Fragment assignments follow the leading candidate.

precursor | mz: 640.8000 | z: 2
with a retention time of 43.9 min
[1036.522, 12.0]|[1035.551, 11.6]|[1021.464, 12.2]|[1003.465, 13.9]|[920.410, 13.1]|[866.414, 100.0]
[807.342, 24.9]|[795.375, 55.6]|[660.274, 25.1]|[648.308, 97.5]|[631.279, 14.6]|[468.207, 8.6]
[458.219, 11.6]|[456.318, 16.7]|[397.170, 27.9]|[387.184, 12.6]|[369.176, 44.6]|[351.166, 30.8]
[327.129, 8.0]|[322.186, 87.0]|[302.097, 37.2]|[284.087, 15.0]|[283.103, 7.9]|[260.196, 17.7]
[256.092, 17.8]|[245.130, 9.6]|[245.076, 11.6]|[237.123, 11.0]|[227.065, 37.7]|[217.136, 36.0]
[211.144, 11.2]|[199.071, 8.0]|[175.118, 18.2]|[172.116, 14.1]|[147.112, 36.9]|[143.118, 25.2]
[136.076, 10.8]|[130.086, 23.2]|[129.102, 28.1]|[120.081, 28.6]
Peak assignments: 866.414 = y7; 648.308 = y5; 322.186 = y2; 795.375 = y6; 227.065 = b2-H2O; 302.097 = b3; 120.081 = immonium F; 397.170 = b4-H2O; 175.118 = y1; 284.087 = b3-H2O; 631.279 = y5-NH3; 1036.522 = y9; 245.076 = b2; 468.207 = b5-H2O; 327.129 = int PND
First choice: EN[+0.9840]GIAFPNDFR
Est. probability: 0.98
Cleavages seen: 7 of 10 | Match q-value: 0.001 | Measured neutral mass: 1279.585 Da | Order taken from the database: E1-N2, P7-D9

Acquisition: Cleaved with trypsin. Setup: Q Exactive, HCD.